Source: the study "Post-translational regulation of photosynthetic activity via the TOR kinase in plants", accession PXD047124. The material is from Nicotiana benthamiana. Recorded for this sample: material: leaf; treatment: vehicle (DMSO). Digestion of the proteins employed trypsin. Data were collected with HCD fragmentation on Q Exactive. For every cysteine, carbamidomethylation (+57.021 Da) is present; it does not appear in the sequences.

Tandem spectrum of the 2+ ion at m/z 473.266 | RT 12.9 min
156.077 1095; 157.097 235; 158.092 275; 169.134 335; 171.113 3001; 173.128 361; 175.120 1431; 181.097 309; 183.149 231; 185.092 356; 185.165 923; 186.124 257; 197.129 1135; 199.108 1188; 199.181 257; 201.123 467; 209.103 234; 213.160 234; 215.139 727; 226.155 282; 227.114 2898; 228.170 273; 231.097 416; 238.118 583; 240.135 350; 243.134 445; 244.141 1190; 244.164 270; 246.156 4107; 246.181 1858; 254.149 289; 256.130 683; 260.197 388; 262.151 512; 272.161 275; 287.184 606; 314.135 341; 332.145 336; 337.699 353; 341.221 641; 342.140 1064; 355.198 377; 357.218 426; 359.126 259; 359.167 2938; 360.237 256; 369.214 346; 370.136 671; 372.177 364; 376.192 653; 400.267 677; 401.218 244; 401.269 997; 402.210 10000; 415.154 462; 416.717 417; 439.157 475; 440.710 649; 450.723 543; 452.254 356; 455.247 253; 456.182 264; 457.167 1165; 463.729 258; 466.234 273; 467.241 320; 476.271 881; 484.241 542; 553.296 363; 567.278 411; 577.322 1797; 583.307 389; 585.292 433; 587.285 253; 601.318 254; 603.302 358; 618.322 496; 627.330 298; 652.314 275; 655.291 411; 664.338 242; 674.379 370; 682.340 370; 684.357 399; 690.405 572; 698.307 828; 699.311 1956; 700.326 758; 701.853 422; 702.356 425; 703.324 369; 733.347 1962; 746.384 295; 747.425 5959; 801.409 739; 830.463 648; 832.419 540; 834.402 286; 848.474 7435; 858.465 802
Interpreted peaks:
| m/z | ion |
|---|---|
| 848.47 | y8 |
| 747.43 | y7 |
| 171.11 | a2 |
| 246.18 | y2 |
| 577.32 | y5 |
| 199.11 | b2 |
| 476.27 | y4 |
| 256.13 | b3 |
| 830.46 | y8-H2O |
| 341.22 | a4 |
| 238.12 | b3-H2O |
| 690.41 | y6 |
| 357.22 | y3-H2O |
| 682.34 | b7-H2O |
| 553.30 | b6-H2O |
| 452.25 | b5-H2O |
| 369.21 | b4 |
| 314.14 | internal TTE-H2O |
| 332.15 | internal TTE |
| 181.10 | b2-H2O |
| 254.15 | internal TGL-H2O |
| 272.16 | internal TGL |
| 228.17 | y2-H2O |
Interpretation: PTGLTTEVK [0.99]
Chemical formula: C41H72N10O15
Theoretical neutral mass: 944.5179 Da
Cleavages seen: 6 of 8
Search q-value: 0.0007
Cleavage: one end was not made by the enzyme
Order not fixed by the main ion series: T6-E7, V8-K9